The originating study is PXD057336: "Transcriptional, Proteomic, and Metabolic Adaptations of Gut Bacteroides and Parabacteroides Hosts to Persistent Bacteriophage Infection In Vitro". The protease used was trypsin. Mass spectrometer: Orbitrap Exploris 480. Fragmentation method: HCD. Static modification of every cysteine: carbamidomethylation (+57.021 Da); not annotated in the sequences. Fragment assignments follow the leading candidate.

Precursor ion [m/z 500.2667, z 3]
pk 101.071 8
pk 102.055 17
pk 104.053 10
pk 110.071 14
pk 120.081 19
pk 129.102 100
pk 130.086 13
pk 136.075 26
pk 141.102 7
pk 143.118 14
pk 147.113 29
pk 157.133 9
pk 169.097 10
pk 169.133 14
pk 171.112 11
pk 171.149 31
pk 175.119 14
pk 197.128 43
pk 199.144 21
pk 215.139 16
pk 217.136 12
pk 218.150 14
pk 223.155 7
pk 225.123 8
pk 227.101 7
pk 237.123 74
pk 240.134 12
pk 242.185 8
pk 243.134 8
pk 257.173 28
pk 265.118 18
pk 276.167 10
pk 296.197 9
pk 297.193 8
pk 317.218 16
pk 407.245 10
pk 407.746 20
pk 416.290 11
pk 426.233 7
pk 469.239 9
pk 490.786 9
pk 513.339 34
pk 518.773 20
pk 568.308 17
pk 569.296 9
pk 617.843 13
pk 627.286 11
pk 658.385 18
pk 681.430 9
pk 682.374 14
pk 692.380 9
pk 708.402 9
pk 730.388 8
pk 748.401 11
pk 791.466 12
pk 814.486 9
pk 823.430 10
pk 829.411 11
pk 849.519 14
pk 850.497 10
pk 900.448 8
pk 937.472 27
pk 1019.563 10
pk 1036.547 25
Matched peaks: 175.119: y(1); 708.402: y(5); 823.430: y(6); 937.472: y(7); 469.239: y(7)(2+); 1036.547: y(8); 518.773: y(8)(2+); 568.308: y(9)(2+); 617.843: y(10)(2+); 265.118: b(2); 237.123: a(2); 102.055: Imm-E; 136.075: Imm-Y
Likeliest peptide: TYVVVNDYEKLR, probability 99%
Molecular formula: C68H107N17O21
Precursor mass error: -3.0 ppm
Precursor neutral mass: 1497.778 Da
Order not shown by the fragments: T1-Y2, Y8-L11